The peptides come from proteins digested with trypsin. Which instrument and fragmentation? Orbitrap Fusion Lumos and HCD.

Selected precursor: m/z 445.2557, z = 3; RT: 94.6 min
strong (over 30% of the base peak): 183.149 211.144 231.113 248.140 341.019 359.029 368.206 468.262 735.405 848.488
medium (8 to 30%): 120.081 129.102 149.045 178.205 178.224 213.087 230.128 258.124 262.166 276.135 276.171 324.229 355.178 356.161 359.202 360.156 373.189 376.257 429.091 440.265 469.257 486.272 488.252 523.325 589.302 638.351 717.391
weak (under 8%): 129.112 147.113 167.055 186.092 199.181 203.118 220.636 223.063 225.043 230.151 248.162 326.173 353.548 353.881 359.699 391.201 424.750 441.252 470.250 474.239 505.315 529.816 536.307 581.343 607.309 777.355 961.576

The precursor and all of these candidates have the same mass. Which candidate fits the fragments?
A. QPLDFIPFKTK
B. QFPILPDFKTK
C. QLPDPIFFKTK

Answer: B (QFPILPDFKTK).

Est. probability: 99%
Annotated peaks:
* 735.405 = y6
* 183.149 = internal-PI-CO
* 211.144 = internal-PI
* 468.262 = b4-H2O
* 368.206 = y6++
* 248.140 = a2
* 848.488 = y7
* 120.081 = immonium F
* 523.325 = y4
* 638.351 = y5
* 129.102 = y1-H2O
* 258.124 = b2-H2O
* 262.166 = y4++
* 324.229 = internal-PIL
* 356.161 = b3-NH3
* 276.171 = internal-FK
* 213.087 = internal-PD
* 355.178 = b3-H2O
* 360.156 = internal-PDF
* 276.135 = b2
* 488.252 = internal-PDFK
* 376.257 = y3
* 589.302 = internal-PDFKT
* 486.272 = b4
* 359.202 = y6-H2O++
* 373.189 = b3
* 717.391 = y6-H2O
* 353.881 = y9+++ 13C
* 353.548 = y9+++
* 248.162 = y2
* 424.750 = y7++
* 536.307 = internal-PILPD
* 529.816 = y9++
* 581.343 = b5-H2O
* 230.151 = y2-H2O
* 961.576 = y8
* 326.173 = internal-LPD
* 147.113 = y1
* 505.315 = y4-H2O
* 391.201 = internal-DFK